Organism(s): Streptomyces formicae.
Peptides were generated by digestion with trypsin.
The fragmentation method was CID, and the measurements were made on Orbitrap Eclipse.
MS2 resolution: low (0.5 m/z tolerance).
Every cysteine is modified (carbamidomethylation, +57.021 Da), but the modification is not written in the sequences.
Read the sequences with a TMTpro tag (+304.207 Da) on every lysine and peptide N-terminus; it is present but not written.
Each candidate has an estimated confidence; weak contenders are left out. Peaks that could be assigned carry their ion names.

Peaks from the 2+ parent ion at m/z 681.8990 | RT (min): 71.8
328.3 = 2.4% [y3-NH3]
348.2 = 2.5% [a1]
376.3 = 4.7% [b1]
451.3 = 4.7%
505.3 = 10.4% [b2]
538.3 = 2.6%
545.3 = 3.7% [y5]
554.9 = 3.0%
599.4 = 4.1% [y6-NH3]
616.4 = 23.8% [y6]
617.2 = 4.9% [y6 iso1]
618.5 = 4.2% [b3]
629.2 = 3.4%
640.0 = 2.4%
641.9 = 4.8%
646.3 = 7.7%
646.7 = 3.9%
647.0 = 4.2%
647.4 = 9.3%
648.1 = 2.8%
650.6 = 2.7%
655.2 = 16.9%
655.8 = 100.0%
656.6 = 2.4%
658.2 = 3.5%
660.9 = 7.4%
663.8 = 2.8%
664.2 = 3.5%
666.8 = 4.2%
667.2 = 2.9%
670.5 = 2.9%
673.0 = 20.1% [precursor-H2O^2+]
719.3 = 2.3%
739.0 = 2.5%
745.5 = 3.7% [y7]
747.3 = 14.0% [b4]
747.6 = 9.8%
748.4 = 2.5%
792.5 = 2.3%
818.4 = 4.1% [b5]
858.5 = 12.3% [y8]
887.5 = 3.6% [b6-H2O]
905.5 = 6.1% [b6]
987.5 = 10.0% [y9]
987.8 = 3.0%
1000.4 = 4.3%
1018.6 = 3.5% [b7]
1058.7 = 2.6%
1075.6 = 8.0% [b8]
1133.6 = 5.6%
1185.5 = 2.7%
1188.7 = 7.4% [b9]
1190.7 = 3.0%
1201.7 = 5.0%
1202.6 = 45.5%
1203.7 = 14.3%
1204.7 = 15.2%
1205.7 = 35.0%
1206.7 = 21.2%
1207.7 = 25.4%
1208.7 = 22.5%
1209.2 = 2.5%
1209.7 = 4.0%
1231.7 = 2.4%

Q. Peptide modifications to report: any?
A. No modification to report.

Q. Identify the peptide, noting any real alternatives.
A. AELEASIGLR
Chance of being right: 99%